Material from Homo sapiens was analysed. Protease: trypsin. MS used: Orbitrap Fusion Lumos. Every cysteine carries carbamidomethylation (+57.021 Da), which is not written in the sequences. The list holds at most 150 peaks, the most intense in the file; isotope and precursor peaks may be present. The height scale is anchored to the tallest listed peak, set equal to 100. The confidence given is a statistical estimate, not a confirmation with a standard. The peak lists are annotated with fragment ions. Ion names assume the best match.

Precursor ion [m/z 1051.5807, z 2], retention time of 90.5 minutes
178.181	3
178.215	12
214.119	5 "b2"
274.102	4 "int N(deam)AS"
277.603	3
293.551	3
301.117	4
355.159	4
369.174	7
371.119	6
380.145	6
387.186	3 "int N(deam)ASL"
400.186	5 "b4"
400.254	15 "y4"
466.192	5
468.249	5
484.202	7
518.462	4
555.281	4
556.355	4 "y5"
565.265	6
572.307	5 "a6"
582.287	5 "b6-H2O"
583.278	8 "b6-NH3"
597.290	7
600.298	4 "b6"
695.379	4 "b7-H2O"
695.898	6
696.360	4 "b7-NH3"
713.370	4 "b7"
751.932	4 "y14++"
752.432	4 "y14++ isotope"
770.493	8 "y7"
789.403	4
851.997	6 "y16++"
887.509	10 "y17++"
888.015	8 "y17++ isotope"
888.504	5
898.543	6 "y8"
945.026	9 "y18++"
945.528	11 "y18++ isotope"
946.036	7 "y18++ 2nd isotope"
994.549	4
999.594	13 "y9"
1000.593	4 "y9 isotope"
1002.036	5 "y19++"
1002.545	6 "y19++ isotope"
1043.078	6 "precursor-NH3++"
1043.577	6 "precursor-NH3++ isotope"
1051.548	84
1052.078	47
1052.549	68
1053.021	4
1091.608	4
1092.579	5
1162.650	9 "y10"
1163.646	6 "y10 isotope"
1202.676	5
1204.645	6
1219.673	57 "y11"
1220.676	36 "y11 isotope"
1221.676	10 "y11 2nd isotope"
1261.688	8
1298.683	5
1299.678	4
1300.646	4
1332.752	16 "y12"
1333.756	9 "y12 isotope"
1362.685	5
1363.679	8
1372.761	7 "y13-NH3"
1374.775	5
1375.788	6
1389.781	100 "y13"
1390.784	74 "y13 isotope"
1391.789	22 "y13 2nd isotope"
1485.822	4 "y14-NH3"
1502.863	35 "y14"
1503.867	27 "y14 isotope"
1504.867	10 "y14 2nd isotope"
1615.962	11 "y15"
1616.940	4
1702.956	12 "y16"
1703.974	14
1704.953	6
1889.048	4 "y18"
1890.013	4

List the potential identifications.
VNN(deam)ASLIGLGYTQTLRPGVK
Match confidence: very strong